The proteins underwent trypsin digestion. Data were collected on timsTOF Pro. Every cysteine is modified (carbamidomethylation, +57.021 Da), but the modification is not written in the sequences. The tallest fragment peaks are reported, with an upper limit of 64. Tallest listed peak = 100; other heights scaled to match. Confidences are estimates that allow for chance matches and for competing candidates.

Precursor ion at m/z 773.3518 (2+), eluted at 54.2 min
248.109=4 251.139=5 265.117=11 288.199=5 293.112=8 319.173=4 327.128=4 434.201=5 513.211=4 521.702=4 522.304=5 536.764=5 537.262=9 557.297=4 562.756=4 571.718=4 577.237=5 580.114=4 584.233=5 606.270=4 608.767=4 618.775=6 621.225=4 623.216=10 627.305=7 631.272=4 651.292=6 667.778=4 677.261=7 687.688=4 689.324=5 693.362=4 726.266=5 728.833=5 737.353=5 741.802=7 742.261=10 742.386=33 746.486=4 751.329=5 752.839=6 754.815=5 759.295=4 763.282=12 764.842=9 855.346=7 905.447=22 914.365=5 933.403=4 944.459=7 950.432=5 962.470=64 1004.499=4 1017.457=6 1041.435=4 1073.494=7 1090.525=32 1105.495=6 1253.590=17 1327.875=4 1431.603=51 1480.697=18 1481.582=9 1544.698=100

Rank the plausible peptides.
EYYQGYGYYAIR (confidence 99%)

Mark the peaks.
y2 +IR: 288.199
y4 +YA: 522.304
y6 +GY: 742.386
y7 +Y: 905.447
y8 +G: 962.470
y9 +Q: 1090.525
y10 +Y: 1253.590
y10++: 627.305
b2 +EY: 293.112
b4 +YQ: 584.233
y9-NH3: 1073.494
a2: 265.117
precursor-NH3++: 764.842

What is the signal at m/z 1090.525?
The peak at m/z 1090.525 is assigned to y9, which represents the last 9 residues (QGYGYYAIR), charge 1+.

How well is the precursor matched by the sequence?
A theoretical m/z of 773.3541 puts the error at -2.9 ppm.